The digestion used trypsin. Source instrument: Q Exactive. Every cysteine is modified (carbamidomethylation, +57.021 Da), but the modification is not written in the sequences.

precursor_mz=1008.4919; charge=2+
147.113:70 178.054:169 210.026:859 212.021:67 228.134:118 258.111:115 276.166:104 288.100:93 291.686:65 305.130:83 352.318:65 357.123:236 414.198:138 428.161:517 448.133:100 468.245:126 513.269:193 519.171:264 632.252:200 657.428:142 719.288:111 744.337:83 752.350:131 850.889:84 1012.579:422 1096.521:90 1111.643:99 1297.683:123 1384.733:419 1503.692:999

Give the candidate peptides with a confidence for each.
[Acetyl]-MNCAISGEVPEEPVVSKK
Est. probability: 99%
Other contenders: none

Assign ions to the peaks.
- 147.113: y1
- 288.100: b2
- 448.133: b3
- 519.171: b4
- 632.252: b5
- 657.428: y6
- 719.288: b6
- 1012.579: y9
- 1111.643: y10
- 1297.683: y12
- 1384.733: y13

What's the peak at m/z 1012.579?
It is y9 at m/z 1012.579: the last 9 residues (PEEPVVSKK), charge 1+.

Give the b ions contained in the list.
b2, b3, b4, b5 and b6.

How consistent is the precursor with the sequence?
The error is -0.6 ppm relative to the theoretical m/z of 1008.4925.